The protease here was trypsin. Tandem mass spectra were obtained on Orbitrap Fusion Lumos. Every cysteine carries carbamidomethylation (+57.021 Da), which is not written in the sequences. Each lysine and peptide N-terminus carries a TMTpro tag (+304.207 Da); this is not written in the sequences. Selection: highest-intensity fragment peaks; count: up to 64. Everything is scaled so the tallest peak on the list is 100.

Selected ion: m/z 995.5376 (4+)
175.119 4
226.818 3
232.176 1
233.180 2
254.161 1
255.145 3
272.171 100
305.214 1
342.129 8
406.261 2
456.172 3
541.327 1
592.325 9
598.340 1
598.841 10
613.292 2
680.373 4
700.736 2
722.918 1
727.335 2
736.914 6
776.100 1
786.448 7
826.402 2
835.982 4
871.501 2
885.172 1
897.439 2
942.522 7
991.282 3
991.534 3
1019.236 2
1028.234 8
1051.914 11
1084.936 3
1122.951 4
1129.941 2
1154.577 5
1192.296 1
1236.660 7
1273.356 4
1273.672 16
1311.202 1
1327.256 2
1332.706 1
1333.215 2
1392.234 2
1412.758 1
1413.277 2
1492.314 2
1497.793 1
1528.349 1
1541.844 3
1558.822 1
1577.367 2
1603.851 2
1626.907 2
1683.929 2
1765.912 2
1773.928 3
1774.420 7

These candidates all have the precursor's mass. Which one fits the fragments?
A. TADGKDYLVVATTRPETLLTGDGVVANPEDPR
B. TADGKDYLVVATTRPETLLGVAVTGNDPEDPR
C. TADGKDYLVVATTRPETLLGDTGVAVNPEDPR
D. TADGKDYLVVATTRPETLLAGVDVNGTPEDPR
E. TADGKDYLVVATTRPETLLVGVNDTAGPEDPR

C - TADGKDYLVVATTRPETLLGDTGVAVNPEDPR. Matched b and y fragment ions: 28 for A, 21 for B, 34 for C, 21 for D and 21 for E.

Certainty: near certain
Interpreted peaks: 272.171 y2; 1051.914 b25+++; 598.841 b6++; 592.325 b3; 342.129 int PED; 1028.234 b24+++; 942.522 b21+++; 1236.660 b30+++; 786.448 b9++; 736.914 b8++; 1154.577 y11; 175.119 y1; 680.373 b7++; 1122.951 b27+++; 835.982 b10++; 456.172 int NPED; 1084.936 b26+++; 991.282 prec-NH3++++; 991.534 prec-NH3++++ isotope; 1541.844 b24++; 255.145 y2-NH3; 897.439 y8; 613.292 y5; 727.335 y6; 1129.941 y29+++; 1413.277 b21++; 1577.367 b25++; 1392.234 y26++; 1492.314 b23++; 1626.907 b26++; 1683.929 b27++; 871.501 b11++; 406.261 b1; 1327.256 b19++; 700.736 b14+++; 826.402 y7; 885.172 b19+++; 305.214 intact tag; 254.161 y2-H2O; 541.327 b5++; 776.100 b16+++